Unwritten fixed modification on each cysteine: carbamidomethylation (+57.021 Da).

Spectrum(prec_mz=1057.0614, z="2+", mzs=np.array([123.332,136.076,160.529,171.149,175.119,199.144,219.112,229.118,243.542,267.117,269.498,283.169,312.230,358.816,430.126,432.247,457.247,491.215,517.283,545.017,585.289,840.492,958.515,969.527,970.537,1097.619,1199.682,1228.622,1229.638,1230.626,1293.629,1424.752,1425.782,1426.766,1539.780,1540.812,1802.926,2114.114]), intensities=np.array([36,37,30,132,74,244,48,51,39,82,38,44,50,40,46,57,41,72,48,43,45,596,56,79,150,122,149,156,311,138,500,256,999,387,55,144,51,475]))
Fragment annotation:
175.119	y1
517.283	y4
840.492	y7
969.527	y8
1097.619	y9
1424.752	y12
1539.780	y13
199.144	b2
312.230	b3
171.149	a2
491.215	internal LDFD
585.289	internal PETKE
Candidates:
* VVLDFDPETKEPLIQVDR - firm, 99%
Modifications: none | Chemical formula: C95H153N23O31 | Calculated monoisotopic mass: 2112.1103 Da | Mass error: -1.0 ppm | Bonds covered: 9 of 17 | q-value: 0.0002 | Observed mass: 2112.108 Da

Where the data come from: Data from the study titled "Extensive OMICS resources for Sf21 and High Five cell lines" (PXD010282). Organisms in this study: Spodoptera frugiperda and Trichoplusia ni. Conditions of this sample: strain: High Five; material: cells; extract: tryptic peptides, high pH reversed-phase prefractionated; method: MaxQuant Andromeda peak list, HCD FTMS. The enzyme used for digestion was trypsin. Note that fragments of known charge are reported as if singly charged.